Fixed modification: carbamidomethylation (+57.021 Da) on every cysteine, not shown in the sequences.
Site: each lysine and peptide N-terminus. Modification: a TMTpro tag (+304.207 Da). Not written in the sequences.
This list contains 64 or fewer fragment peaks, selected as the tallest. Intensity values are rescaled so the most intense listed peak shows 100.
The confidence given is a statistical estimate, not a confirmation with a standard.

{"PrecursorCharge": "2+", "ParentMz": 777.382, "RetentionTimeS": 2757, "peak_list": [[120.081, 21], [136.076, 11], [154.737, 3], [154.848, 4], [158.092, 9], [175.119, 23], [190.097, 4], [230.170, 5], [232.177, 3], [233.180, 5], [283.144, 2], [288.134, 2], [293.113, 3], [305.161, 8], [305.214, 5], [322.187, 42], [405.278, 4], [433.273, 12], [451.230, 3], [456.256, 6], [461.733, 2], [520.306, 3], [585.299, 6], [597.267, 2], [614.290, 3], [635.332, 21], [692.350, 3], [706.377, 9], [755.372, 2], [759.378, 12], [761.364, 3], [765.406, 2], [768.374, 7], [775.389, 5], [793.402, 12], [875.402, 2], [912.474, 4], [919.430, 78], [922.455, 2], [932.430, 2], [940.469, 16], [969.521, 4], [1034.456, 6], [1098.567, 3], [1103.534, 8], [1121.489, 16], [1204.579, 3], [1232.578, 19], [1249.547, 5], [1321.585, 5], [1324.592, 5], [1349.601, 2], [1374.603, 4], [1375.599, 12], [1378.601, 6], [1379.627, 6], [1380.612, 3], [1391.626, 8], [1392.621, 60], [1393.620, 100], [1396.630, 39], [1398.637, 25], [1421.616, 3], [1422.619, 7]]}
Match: QSN(deam)GTFYEFR (high)
Formula: C64[13C]7H101N15[15N]2O22 | Calculated monoisotopic mass: 1552.7483 Da | Protein's organism: Mus musculus | Measured neutral mass: 1552.749 Da | Stretches of unproven order: none
Labelled peaks: 175.12 (y1 +R), 322.19 (y2 +F), 451.23 (y3 +E), 614.29 (y4 +Y), 761.36 (y5 +F), 919.43 (y7 +GT), 1034.46 (y8 +N(deam)), 1121.49 (y9 +S), 433.27 (b1 +Q), 520.31 (b2 +S), 635.33 (b3 +N(deam)), 692.35 (b4 +G), 793.40 (b5 +T), 940.47 (b6 +F), 1103.53 (b7 +Y), 1232.58 (b8 +E), 158.09 (y1-NH3), 305.16 (y2-NH3), 597.27 (y4-NH3), 775.39 (b5-H2O), 922.46 (b6-H2O), 405.28 (a1), 765.41 (a5), 912.47 (a6), 1204.58 (a8), 768.37 (p-H2O²⁺), 293.11 (int. YE), 120.08 (immonium F), 136.08 (immonium Y), 305.21 (whole tag)

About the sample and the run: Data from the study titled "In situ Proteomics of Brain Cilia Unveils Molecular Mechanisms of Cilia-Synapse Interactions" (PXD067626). Sample from Mus musculus. Sample conditions: extract: streptavidin-enriched biotinylated proteins; fraction: fraction 4. Proteolytic enzyme: trypsin. Tandem mass spectra were obtained by HCD.